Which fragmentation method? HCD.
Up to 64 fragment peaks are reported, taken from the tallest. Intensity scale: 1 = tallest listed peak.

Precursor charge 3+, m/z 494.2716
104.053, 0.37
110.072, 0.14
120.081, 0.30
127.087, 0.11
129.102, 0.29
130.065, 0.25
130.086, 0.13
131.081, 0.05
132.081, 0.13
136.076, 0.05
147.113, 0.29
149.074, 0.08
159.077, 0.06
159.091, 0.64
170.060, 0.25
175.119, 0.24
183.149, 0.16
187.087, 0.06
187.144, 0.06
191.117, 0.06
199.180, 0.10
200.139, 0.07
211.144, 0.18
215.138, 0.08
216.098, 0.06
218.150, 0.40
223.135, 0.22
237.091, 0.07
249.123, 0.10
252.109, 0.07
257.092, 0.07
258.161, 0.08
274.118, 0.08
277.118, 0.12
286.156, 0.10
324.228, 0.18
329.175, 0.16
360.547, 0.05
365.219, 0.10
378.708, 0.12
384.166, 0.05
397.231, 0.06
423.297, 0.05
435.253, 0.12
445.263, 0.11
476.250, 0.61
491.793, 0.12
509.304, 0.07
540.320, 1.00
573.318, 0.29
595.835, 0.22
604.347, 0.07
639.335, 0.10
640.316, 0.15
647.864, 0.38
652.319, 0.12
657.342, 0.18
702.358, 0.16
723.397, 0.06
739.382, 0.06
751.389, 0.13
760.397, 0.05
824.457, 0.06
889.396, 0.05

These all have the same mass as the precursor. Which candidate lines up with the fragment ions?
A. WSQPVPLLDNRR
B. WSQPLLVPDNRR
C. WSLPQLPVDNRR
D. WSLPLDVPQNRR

WSQPLLVPDNRR, labeled B. b and y ions that find a matching peak: 8 for A, 12 for B, 8 for C and 7 for D.

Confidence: confident, 99%
Labelled peaks: imm. W (159.091), y_1 (175.119), y_3 2+ (223.135), b_2 (274.118), int(PLL) (324.228), y_5 2+ (329.175), y_9 3+ (360.547), y_6 2+ (378.708), b_3-H2O (384.166), int(PLLV) (423.297), y_7 2+ (435.253), y_3 (445.263), y_8 2+ (491.793), y_9 2+ (540.320), y_10-NH3 2+ (595.835), y_10 2+ (604.347), y_5-H2O (639.335), y_5-NH3 (640.316), y_11 2+ (647.864), y_5 (657.342), y_6-NH3 (739.382)